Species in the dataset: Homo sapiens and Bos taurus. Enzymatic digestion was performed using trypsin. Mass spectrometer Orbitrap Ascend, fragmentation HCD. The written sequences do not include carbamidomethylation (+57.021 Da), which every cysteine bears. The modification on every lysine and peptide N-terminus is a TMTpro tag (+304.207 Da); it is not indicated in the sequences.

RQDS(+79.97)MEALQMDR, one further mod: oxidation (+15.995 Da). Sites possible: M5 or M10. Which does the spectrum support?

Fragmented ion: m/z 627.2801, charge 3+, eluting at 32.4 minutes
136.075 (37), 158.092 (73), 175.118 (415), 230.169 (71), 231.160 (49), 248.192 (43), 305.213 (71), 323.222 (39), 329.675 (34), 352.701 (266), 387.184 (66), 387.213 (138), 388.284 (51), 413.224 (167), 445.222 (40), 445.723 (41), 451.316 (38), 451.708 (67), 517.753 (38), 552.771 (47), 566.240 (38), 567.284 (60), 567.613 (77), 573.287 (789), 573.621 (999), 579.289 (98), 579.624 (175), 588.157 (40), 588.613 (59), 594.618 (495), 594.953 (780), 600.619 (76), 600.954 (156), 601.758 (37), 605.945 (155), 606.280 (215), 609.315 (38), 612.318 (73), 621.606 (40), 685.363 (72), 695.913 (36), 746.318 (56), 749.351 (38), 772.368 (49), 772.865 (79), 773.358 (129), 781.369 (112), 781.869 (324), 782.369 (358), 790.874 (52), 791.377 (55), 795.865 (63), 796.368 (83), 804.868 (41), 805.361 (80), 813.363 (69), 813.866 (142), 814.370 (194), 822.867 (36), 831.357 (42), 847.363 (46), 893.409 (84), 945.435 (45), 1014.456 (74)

A fit to b6++ at 566.240, b7++ at 601.758 and y6 at 749.351 is obtained with M10 and not with M5. Position of the modification: M10. Written out: RQDS(+79.97)MEALQM(+15.99)DR.

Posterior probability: 0.99
Peak assignments: [(158.092, "y1-NH3"), (175.118, "y1"), (231.160, "b1++"), (305.213, "intact tag"), (352.701, "b3++"), (387.213, "b4-H3PO4++"), (552.771, "b7-H3PO4++"), (566.240, "b6++"), (594.618, "precursor-H3PO4+++"), (594.953, "precursor-H3PO4+++ M+1"), (601.758, "b7++"), (605.945, "precursor-CH4SO+++"), (606.280, "precursor-CH4SO+++ M+1"), (609.315, "b8-H3PO4++"), (621.606, "precursor-NH3+++"), (749.351, "y6"), (945.435, "y8-CH4SO")]